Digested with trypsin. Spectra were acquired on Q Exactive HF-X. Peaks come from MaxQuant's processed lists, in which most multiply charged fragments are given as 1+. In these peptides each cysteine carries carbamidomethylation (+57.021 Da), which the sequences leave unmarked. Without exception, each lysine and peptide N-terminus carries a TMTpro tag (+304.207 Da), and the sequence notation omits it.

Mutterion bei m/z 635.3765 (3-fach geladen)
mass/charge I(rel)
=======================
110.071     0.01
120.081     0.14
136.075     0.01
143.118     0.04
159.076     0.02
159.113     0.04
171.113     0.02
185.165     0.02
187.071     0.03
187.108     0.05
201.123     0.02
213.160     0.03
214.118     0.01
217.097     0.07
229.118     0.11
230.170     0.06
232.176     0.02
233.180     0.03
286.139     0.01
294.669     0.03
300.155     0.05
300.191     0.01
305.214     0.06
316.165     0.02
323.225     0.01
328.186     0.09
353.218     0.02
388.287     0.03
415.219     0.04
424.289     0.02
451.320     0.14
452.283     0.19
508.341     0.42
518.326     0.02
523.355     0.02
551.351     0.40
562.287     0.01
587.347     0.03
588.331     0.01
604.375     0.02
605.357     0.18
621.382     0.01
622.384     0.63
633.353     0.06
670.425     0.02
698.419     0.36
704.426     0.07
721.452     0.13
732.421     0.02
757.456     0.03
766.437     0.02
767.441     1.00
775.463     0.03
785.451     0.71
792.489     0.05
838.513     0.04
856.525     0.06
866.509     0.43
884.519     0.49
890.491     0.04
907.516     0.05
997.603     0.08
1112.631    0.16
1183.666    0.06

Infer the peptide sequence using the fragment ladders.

For precursor m/z 635.3765 and charge 3+: neutral mass 1903.108 Da.

Take water plus a proton (19.018) as the start and read the y series from the C-terminus:
y1 451.320: +432.302 = K(+304.21)
y2 508.341: +57.021 = G
y3 622.384: +114.043 = N
y4 721.452: +99.068 = V
y5 792.489: +71.037 = A
y6 907.516: +115.027 = D
Step from the last y ion to MH+: 996.60 = an unresolved gap

b series (read from the N-terminus; start 1.007, a proton):
b1 452.283: +451.276 = F with the terminal +304.21
b2 551.351: +99.068 = V
b3 698.419: +147.068 = F
b4 785.451: +87.032 = S
b5 884.519: +99.068 = V
b6 997.603: +113.084 = L/I
b7 1112.631: +115.028 = D
b8 1183.666: +71.035 = A

Peptide: FVFSVLDAVNGK | calculated mass: 1903.106 Da. Caveat: nothing in these steps tells L from I.

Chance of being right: 99%
Fragment ions: [(767.441, "b4-H2O"), (785.451, "b4"), (622.384, "y3"), (884.519, "b5"), (866.509, "b5-H2O"), (508.341, "y2"), (551.351, "b2"), (698.419, "b3"), (452.283, "b1"), (605.357, "y3-NH3"), (1112.631, "b7"), (120.081, "imm. F"), (451.320, "y1"), (721.452, "y4"), (229.118, "internal-LD"), (328.186, "internal-VLD"), (997.603, "b6"), (704.426, "y4-NH3"), (856.525, "a5"), (1183.666, "b8"), (305.214, "intact tag"), (300.155, "internal-LDA"), (907.516, "y6"), (187.108, "internal-SV"), (792.489, "y5"), (159.113, "internal-SV-CO"), (890.491, "y6-NH3"), (415.219, "internal-SVLD"), (143.118, "internal-AV-CO"), (213.160, "internal-VL"), (757.456, "a4"), (775.463, "y5-NH3"), (187.071, "internal-DA"), (670.425, "a3"), (185.165, "internal-VL-CO"), (424.289, "a1"), (201.123, "internal-LD-CO"), (604.375, "y3-H2O"), (523.355, "a2"), (171.113, "internal-AV"), (159.076, "internal-DA-CO"), (214.118, "internal-VN"), (300.191, "internal-SVL"), (286.139, "internal-DAV")]